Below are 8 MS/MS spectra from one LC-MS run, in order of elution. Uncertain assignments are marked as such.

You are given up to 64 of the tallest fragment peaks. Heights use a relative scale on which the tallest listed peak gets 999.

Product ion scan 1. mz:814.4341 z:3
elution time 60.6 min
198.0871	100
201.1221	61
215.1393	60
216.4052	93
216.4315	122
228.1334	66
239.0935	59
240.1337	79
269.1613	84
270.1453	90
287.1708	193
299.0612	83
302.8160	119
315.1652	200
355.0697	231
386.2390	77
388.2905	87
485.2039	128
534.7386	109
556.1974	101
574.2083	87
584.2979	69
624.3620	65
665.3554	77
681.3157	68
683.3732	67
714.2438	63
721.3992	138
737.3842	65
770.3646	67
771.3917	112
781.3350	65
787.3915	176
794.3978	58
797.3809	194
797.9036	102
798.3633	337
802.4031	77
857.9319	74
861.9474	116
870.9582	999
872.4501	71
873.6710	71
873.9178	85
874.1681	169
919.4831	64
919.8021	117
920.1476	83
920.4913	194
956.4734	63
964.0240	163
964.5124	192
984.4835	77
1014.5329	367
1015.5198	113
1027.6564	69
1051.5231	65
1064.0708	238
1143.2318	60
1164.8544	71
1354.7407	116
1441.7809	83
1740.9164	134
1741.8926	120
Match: GTGVVTSVPSDSPDDLAALRDLKK
Assignment confidence: 90%
Competing matches: n/a
Modified residues: none; Cleavages seen: 7 of 23; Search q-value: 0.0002
Ions assigned:
198.0871	100 [b3-H2O]
201.1221	61 [?]
215.1393	60 [?]
216.4052	93 [?]
216.4315	122 [?]
228.1334	66 [?]
239.0935	59 [?]
240.1337	79 [?]
269.1613	84 [?]
270.1453	90 [?]
287.1708	193 [a4]
299.0612	83 [?]
302.8160	119 [?]
315.1652	200 [b4]
355.0697	231 [?]
386.2390	77 [?]
388.2905	87 [y3]
485.2039	128 [?]
534.7386	109 [?]
556.1974	101 [?]
574.2083	87 [?]
584.2979	69 [b7-H2O]
624.3620	65 [?]
665.3554	77 [?]
681.3157	68 [?]
683.3732	67 [b8-H2O]
714.2438	63 [?]
721.3992	138 [y13^2+]
737.3842	65 [?]
770.3646	67 [?]
771.3917	112 [?]
781.3350	65 [?]
787.3915	176 [?]
794.3978	58 [?]
797.3809	194 [?]
797.9036	102 [?]
798.3633	337 [?]
802.4031	77 [?]
857.9319	74 [?]
861.9474	116 [y16-H2O^2+]
870.9582	999 [y16^2+]
872.4501	71 [?]
873.6710	71 [?]
873.9178	85 [?]
874.1681	169 [?]
919.4831	64 [?]
919.8021	117 [?]
920.1476	83 [?]
920.4913	194 [y17^2+]
956.4734	63 [?]
964.0240	163 [?]
964.5124	192 [?]
984.4835	77 [?]
1014.5329	367 [y19^2+]
1015.5198	113 [?]
1027.6564	69 [y9]
1051.5231	65 [?]
1064.0708	238 [y20^2+]
1143.2318	60 [?]
1164.8544	71 [?]
1354.7407	116 [?]
1441.7809	83 [y13]
1740.9164	134 [y16]
1741.8926	120 [?]

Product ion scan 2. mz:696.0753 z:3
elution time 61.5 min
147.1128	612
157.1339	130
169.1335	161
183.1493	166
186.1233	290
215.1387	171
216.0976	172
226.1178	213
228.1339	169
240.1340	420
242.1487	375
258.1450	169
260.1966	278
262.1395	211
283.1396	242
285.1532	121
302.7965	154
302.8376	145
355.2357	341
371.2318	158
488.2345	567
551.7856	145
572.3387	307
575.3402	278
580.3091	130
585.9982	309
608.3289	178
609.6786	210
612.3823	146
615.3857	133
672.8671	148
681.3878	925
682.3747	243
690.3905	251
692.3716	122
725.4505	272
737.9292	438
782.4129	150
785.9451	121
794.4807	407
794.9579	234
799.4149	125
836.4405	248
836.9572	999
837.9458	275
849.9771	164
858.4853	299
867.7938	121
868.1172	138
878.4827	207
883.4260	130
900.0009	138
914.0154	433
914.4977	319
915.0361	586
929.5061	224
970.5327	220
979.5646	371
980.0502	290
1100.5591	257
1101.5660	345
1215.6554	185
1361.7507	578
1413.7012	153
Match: KELQLIPDQLRHLGNAIK
Assignment confidence: 99%
Competing matches: n/a
Modified residues: none; Cleavages seen: 11 of 17; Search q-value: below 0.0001
Ions assigned:
147.1128	612 [y1]
157.1339	130 [?]
169.1335	161 [?]
183.1493	166 [?]
186.1233	290 [?]
215.1387	171 [?]
216.0976	172 [?]
226.1178	213 [?]
228.1339	169 [?]
240.1340	420 [b2-H2O]
242.1487	375 [LQ internal]
258.1450	169 [b2]
260.1966	278 [y2]
262.1395	211 [?]
283.1396	242 [?]
285.1532	121 [LGN internal]
302.7965	154 [?]
302.8376	145 [?]
355.2357	341 [LQL internal]
371.2318	158 [b3]
488.2345	567 [?]
551.7856	145 [?]
572.3387	307 [?]
575.3402	278 [y10^2+]
580.3091	130 [?]
585.9982	309 [?]
608.3289	178 [?]
609.6786	210 [?]
612.3823	146 [b5]
615.3857	133 [y6]
672.8671	148 [y12-NH3^2+]
681.3878	925 [y12^2+]
682.3747	243 [?]
690.3905	251 [precursor-NH3^3+]
692.3716	122 [?]
725.4505	272 [b6]
737.9292	438 [y13^2+]
782.4129	150 [?]
785.9451	121 [y14-NH3^2+]
794.4807	407 [y14^2+]
794.9579	234 [?]
799.4149	125 [?]
836.4405	248 [?]
836.9572	999 [?]
837.9458	275 [?]
849.9771	164 [y15-NH3^2+]
858.4853	299 [y15^2+]
867.7938	121 [?]
868.1172	138 [?]
878.4827	207 [b15^2+]
883.4260	130 [?]
900.0009	138 [?]
914.0154	433 [b16^2+]
914.4977	319 [?]
915.0361	586 [y16^2+]
929.5061	224 [?]
970.5327	220 [?]
979.5646	371 [y17^2+]
980.0502	290 [?]
1100.5591	257 [?]
1101.5660	345 [?]
1215.6554	185 [?]
1361.7507	578 [y12]
1413.7012	153 [?]

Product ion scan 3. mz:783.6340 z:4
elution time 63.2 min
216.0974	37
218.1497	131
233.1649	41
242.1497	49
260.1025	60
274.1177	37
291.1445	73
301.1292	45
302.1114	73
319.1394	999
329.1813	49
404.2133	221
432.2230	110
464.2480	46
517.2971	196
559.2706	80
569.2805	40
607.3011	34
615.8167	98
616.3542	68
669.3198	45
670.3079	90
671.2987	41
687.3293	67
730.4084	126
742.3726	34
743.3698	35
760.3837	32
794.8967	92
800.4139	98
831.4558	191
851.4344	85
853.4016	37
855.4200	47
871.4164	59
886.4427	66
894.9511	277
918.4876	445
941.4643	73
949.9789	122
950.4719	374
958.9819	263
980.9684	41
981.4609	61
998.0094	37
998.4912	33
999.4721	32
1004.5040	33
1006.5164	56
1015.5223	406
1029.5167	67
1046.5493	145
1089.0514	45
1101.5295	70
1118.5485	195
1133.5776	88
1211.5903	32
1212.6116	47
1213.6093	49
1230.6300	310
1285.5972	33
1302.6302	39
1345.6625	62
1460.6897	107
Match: GFHQVPFASTVFIERSDFKEESEPGYK
Assignment confidence: 60%
Competing matches: other (40%)
Ions assigned:
216.0974	37 [?]
218.1497	131 [?]
233.1649	41 [?]
242.1497	49 [?]
260.1025	60 [?]
274.1177	37 [?]
291.1445	73 [?]
301.1292	45 [?]
302.1114	73 [?]
319.1394	999 [?]
329.1813	49 [?]
404.2133	221 [?]
432.2230	110 [?]
464.2480	46 [y4]
517.2971	196 [?]
559.2706	80 [?]
569.2805	40 [b5]
607.3011	34 [y10^2+]
615.8167	98 [?]
616.3542	68 [?]
669.3198	45 [?]
670.3079	90 [?]
671.2987	41 [?]
687.3293	67 [y17^3+]
730.4084	126 [?]
742.3726	34 [?]
743.3698	35 [?]
760.3837	32 [?]
794.8967	92 [?]
800.4139	98 [?]
831.4558	191 [?]
851.4344	85 [?]
853.4016	37 [?]
855.4200	47 [?]
871.4164	59 [?]
886.4427	66 [?]
894.9511	277 [?]
918.4876	445 [?]
941.4643	73 [b25^3+]
949.9789	122 [?]
950.4719	374 [?]
958.9819	263 [?]
980.9684	41 [y16^2+]
981.4609	61 [?]
998.0094	37 [?]
998.4912	33 [?]
999.4721	32 [?]
1004.5040	33 [?]
1006.5164	56 [?]
1015.5223	406 [?]
1029.5167	67 [?]
1046.5493	145 [?]
1089.0514	45 [b19-NH3^2+]
1101.5295	70 [?]
1118.5485	195 [?]
1133.5776	88 [?]
1211.5903	32 [?]
1212.6116	47 [?]
1213.6093	49 [?]
1230.6300	310 [?]
1285.5972	33 [?]
1302.6302	39 [?]
1345.6625	62 [?]
1460.6897	107 [?]
Apparently also in the isolation window: NGFIQSLKDDPSQSTNVLGEAK [z=3] - y2 218.1497, b3 319.1394, y4 404.2133, b4 432.2230, y5 517.2971, y7 730.4084, y8 831.4558, y9 918.4876, y10 1046.5493, b10 1118.5485, y11 1133.5776, y12 1230.6300, b12 1302.6302, y13 1345.6625, y14 1460.6897

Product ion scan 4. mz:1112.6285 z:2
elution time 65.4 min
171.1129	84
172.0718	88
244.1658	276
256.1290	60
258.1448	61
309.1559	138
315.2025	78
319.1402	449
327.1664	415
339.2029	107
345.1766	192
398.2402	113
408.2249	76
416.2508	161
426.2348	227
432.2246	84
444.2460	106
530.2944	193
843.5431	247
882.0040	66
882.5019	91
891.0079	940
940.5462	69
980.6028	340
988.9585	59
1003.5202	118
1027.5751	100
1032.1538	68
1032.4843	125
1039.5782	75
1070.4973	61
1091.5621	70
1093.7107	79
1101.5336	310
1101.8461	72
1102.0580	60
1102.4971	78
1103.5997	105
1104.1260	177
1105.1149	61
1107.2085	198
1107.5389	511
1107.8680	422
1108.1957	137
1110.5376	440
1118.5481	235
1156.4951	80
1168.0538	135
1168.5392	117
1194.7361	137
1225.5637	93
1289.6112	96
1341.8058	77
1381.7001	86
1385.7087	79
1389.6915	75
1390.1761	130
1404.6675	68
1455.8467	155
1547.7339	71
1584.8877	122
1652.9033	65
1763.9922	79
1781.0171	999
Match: VASSVPVENFTIHGGLSRILK
Assignment confidence: 99%
Competing matches: n/a
Modified residues: none; Cleavages seen: 11 of 20; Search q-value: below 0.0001
Ions assigned:
171.1129	84 [b2]
172.0718	88 [?]
244.1658	276 [?]
256.1290	60 [?]
258.1448	61 [b3]
309.1559	138 [?]
315.2025	78 [?]
319.1402	449 [?]
327.1664	415 [b4-H2O]
339.2029	107 [?]
345.1766	192 [b4]
398.2402	113 [?]
408.2249	76 [?]
416.2508	161 [a5]
426.2348	227 [b5-H2O]
432.2246	84 [?]
444.2460	106 [b5]
530.2944	193 [?]
843.5431	247 [y8]
882.0040	66 [y16-H2O^2+]
882.5019	91 [y16-NH3^2+]
891.0079	940 [y16^2+]
940.5462	69 [y17^2+]
980.6028	340 [y9]
988.9585	59 [?]
1003.5202	118 [?]
1027.5751	100 [y19^2+]
1032.1538	68 [?]
1032.4843	125 [?]
1039.5782	75 [b20^2+]
1070.4973	61 [?]
1091.5621	70 [?]
1093.7107	79 [?]
1101.5336	310 [?]
1101.8461	72 [?]
1102.0580	60 [?]
1102.4971	78 [?]
1103.5997	105 [?]
1104.1260	177 [precursor-NH3^2+]
1105.1149	61 [?]
1107.2085	198 [?]
1107.5389	511 [?]
1107.8680	422 [?]
1108.1957	137 [?]
1110.5376	440 [?]
1118.5481	235 [?]
1156.4951	80 [?]
1168.0538	135 [?]
1168.5392	117 [?]
1194.7361	137 [y11]
1225.5637	93 [?]
1289.6112	96 [?]
1341.8058	77 [y12]
1381.7001	86 [?]
1385.7087	79 [?]
1389.6915	75 [?]
1390.1761	130 [?]
1404.6675	68 [?]
1455.8467	155 [y13]
1547.7339	71 [?]
1584.8877	122 [y14]
1652.9033	65 [?]
1763.9922	79 [y16-NH3]
1781.0171	999 [y16]

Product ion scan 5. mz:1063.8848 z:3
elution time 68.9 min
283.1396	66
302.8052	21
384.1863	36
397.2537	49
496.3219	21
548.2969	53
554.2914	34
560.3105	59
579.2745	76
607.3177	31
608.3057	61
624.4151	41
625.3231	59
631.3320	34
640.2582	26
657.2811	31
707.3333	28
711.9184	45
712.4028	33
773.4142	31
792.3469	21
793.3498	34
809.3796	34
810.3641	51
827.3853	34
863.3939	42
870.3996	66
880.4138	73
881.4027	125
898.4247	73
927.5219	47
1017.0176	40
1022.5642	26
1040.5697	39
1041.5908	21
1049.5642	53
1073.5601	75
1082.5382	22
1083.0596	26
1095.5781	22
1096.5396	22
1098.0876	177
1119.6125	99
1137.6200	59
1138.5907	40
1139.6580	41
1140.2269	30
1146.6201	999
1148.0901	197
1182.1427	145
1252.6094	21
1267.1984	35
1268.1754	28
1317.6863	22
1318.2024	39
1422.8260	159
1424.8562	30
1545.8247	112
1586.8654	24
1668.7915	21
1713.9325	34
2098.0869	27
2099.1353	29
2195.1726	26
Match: DASPANTGLAPPPTADQYPSVVLSTDKVHIK
Assignment confidence: 90%
Competing matches: n/a
Modified residues: none; Cleavages seen: 13 of 30; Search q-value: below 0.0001
Ions assigned:
283.1396	66 [PAN internal]
302.8052	21 [?]
384.1863	36 [PANT internal]
397.2537	49 [y3]
496.3219	21 [y4]
548.2969	53 [?]
554.2914	34 [PANTGL internal]
560.3105	59 [?]
579.2745	76 [PPPTAD internal]
607.3177	31 [?]
608.3057	61 [?]
624.4151	41 [y5]
625.3231	59 [?]
631.3320	34 [?]
640.2582	26 [b7-NH3]
657.2811	31 [b7]
707.3333	28 [?]
711.9184	45 [y13^2+]
712.4028	33 [?]
773.4142	31 [?]
792.3469	21 [?]
793.3498	34 [?]
809.3796	34 [b9-H2O]
810.3641	51 [b9-NH3]
827.3853	34 [b9]
863.3939	42 [?]
870.3996	66 [?]
880.4138	73 [b10-H2O]
881.4027	125 [b10-NH3]
898.4247	73 [b10]
927.5219	47 [y8]
1017.0176	40 [?]
1022.5642	26 [?]
1040.5697	39 [y19-H2O^2+]
1041.5908	21 [?]
1049.5642	53 [y19^2+]
1073.5601	75 [?]
1082.5382	22 [?]
1083.0596	26 [?]
1095.5781	22 [?]
1096.5396	22 [?]
1098.0876	177 [y20^2+]
1119.6125	99 [?]
1137.6200	59 [y21-H2O^2+]
1138.5907	40 [?]
1139.6580	41 [y10]
1140.2269	30 [?]
1146.6201	999 [y21^2+]
1148.0901	197 [?]
1182.1427	145 [y22^2+]
1252.6094	21 [?]
1267.1984	35 [y24^2+]
1268.1754	28 [?]
1317.6863	22 [y25^2+]
1318.2024	39 [?]
1422.8260	159 [y13]
1424.8562	30 [?]
1545.8247	112 [?]
1586.8654	24 [?]
1668.7915	21 [?]
1713.9325	34 [y15]
2098.0869	27 [y19]
2099.1353	29 [?]
2195.1726	26 [y20]

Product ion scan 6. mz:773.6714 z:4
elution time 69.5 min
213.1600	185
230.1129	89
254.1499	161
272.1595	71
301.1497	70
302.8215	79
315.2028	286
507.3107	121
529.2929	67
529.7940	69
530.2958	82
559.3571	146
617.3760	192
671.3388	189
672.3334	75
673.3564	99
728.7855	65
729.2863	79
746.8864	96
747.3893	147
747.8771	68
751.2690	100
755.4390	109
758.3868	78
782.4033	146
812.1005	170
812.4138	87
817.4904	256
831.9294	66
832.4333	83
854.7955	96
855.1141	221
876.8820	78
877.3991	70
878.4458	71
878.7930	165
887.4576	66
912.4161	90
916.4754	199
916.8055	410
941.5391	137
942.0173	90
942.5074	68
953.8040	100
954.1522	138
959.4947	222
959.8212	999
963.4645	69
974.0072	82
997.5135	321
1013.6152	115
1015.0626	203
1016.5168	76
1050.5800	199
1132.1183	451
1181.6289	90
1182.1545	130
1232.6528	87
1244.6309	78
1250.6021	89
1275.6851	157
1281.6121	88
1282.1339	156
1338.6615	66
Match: LSAAAQSTVYAFSARPLTGGEPVSLGSLRGK
Assignment confidence: 90%
Competing matches: n/a
Modified residues: none; Cleavages seen: 10 of 30; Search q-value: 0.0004
Ions assigned:
213.1600	185 [?]
230.1129	89 [SAA internal]
254.1499	161 [b3-H2O]
272.1595	71 [b3]
301.1497	70 [SAAA internal]
302.8215	79 [?]
315.2028	286 [?]
507.3107	121 [y10^2+]
529.2929	67 [?]
529.7940	69 [?]
530.2958	82 [?]
559.3571	146 [?]
617.3760	192 [y6]
671.3388	189 [?]
672.3334	75 [?]
673.3564	99 [?]
728.7855	65 [?]
729.2863	79 [?]
746.8864	96 [?]
747.3893	147 [?]
747.8771	68 [?]
751.2690	100 [?]
755.4390	109 [?]
758.3868	78 [?]
782.4033	146 [?]
812.1005	170 [?]
812.4138	87 [b9-NH3]
817.4904	256 [y8]
831.9294	66 [?]
832.4333	83 [?]
854.7955	96 [?]
855.1141	221 [?]
876.8820	78 [?]
877.3991	70 [?]
878.4458	71 [?]
878.7930	165 [?]
887.4576	66 [?]
912.4161	90 [?]
916.4754	199 [?]
916.8055	410 [?]
941.5391	137 [y19^2+]
942.0173	90 [?]
942.5074	68 [?]
953.8040	100 [?]
954.1522	138 [?]
959.4947	222 [?]
959.8212	999 [?]
963.4645	69 [?]
974.0072	82 [?]
997.5135	321 [?]
1013.6152	115 [y10]
1015.0626	203 [y20^2+]
1016.5168	76 [?]
1050.5800	199 [y21^2+]
1132.1183	451 [y22^2+]
1181.6289	90 [b24^2+]
1182.1545	130 [?]
1232.6528	87 [?]
1244.6309	78 [?]
1250.6021	89 [?]
1275.6851	157 [y25^2+]
1281.6121	88 [?]
1282.1339	156 [?]
1338.6615	66 [?]

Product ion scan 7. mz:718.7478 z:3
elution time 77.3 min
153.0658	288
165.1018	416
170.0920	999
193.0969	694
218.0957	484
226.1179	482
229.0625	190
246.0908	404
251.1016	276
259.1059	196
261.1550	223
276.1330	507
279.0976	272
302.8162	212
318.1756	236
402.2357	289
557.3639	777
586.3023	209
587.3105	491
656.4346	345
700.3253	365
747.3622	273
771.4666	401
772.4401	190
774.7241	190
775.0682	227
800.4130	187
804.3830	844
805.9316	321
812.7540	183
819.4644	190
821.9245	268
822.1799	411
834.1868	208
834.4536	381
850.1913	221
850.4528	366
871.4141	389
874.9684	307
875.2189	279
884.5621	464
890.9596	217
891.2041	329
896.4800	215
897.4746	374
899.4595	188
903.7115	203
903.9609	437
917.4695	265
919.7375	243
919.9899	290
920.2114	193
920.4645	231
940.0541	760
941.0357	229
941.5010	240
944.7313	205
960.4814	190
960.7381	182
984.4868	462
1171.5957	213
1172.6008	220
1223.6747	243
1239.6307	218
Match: FQQIVRGVNEVLDVPLTVK
Assignment confidence: 90%
Competing matches: n/a
Modified residues: none; Cleavages seen: 6 of 18; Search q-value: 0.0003
Ions assigned:
153.0658	288 [?]
165.1018	416 [?]
170.0920	999 [?]
193.0969	694 [?]
218.0957	484 [?]
226.1179	482 [?]
229.0625	190 [?]
246.0908	404 [?]
251.1016	276 [?]
259.1059	196 [b2-NH3]
261.1550	223 [?]
276.1330	507 [b2]
279.0976	272 [?]
302.8162	212 [?]
318.1756	236 [?]
402.2357	289 [?]
557.3639	777 [y5]
586.3023	209 [?]
587.3105	491 [?]
656.4346	345 [y6]
700.3253	365 [?]
747.3622	273 [?]
771.4666	401 [y7]
772.4401	190 [b6]
774.7241	190 [?]
775.0682	227 [?]
800.4130	187 [?]
804.3830	844 [?]
805.9316	321 [?]
812.7540	183 [?]
819.4644	190 [?]
821.9245	268 [?]
822.1799	411 [?]
834.1868	208 [?]
834.4536	381 [?]
850.1913	221 [?]
850.4528	366 [?]
871.4141	389 [?]
874.9684	307 [?]
875.2189	279 [?]
884.5621	464 [y8]
890.9596	217 [?]
891.2041	329 [?]
896.4800	215 [?]
897.4746	374 [?]
899.4595	188 [?]
903.7115	203 [?]
903.9609	437 [?]
917.4695	265 [?]
919.7375	243 [?]
919.9899	290 [?]
920.2114	193 [?]
920.4645	231 [?]
940.0541	760 [y17^2+]
941.0357	229 [?]
941.5010	240 [?]
944.7313	205 [?]
960.4814	190 [?]
960.7381	182 [?]
984.4868	462 [?]
1171.5957	213 [?]
1172.6008	220 [?]
1223.6747	243 [?]
1239.6307	218 [?]
Apparently also in the isolation window: MRYVASYLLAALGGNSSPSAK [z=3] - y4 402.2357, y8 747.3622, y9 804.3830, b7 871.4141, y10 917.4695

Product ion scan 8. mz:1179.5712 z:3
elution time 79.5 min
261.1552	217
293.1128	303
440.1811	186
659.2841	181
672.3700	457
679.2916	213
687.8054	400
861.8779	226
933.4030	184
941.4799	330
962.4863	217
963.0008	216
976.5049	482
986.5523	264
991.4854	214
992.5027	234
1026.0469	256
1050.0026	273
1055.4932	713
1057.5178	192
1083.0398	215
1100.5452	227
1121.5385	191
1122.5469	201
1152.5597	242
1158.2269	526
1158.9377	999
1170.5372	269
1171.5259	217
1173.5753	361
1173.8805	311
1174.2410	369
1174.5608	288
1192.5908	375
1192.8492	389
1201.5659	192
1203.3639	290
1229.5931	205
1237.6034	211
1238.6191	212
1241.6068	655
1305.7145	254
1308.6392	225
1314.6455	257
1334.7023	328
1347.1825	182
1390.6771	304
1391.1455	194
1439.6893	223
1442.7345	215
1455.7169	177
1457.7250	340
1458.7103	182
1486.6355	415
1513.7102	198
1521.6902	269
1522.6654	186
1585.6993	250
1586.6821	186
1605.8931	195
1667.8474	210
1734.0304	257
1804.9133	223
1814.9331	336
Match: SSPYPTDVARVVNAPIFHVNSDDPEAVM(ox)YVCK
Assignment confidence: 90%
Competing matches: n/a
Modified residues: oxidation on M28; Cleavages seen: 11 of 31; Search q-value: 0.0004
Ions assigned:
261.1552	217 [?]
293.1128	303 [?]
440.1811	186 [?]
659.2841	181 [y5]
672.3700	457 [?]
679.2916	213 [?]
687.8054	400 [?]
861.8779	226 [y15^2+]
933.4030	184 [?]
941.4799	330 [?]
962.4863	217 [?]
963.0008	216 [?]
976.5049	482 [b18^2+]
986.5523	264 [?]
991.4854	214 [y9-CH4SO]
992.5027	234 [?]
1026.0469	256 [b19^2+]
1050.0026	273 [?]
1055.4932	713 [y9]
1057.5178	192 [?]
1083.0398	215 [b20^2+]
1100.5452	227 [?]
1121.5385	191 [y30^3+]
1122.5469	201 [?]
1152.5597	242 [?]
1158.2269	526 [precursor-CH4SO^3+]
1158.9377	999 [?]
1170.5372	269 [y10]
1171.5259	217 [?]
1173.5753	361 [b11]
1173.8805	311 [precursor-NH3^3+]
1174.2410	369 [?]
1174.5608	288 [?]
1192.5908	375 [?]
1192.8492	389 [?]
1201.5659	192 [?]
1203.3639	290 [?]
1229.5931	205 [?]
1237.6034	211 [?]
1238.6191	212 [?]
1241.6068	655 [b23^2+]
1305.7145	254 [?]
1308.6392	225 [?]
1314.6455	257 [?]
1334.7023	328 [?]
1347.1825	182 [?]
1390.6771	304 [?]
1391.1455	194 [?]
1439.6893	223 [b27^2+]
1442.7345	215 [?]
1455.7169	177 [?]
1457.7250	340 [b14]
1458.7103	182 [?]
1486.6355	415 [y13]
1513.7102	198 [?]
1521.6902	269 [y14-CH4SO]
1522.6654	186 [?]
1585.6993	250 [y14]
1586.6821	186 [?]
1605.8931	195 [?]
1667.8474	210 [b16]
1734.0304	257 [?]
1804.9133	223 [?]
1814.9331	336 [b17]

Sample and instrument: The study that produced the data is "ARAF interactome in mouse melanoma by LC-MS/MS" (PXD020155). Species sampled: Mus musculus. The study asks which proteins bind ARAF in NRAS-mutated mouse melanoma cells. Endogenous ARAF was immunoprecipitated from ARAF-only cells (BRAF and CRAF double knockout, 5 replicates) and from control cells with shRNA knockdown of ARAF (4 replicates). The immune complexes were compared by label-free quantitative LC-MS/MS. Conditions of this sample: strain: NRAS-mutated mouse melanoma cells; material: cultured melanoma cells; medium: HAM F-12 with 10% fetal bovine serum; extract: anti-ARAF immunoprecipitation, on-bead tryptic digest. Proteins were cut into peptides with trypsin. The spectra come from Q Exactive HF-X, and fragmentation was by HCD.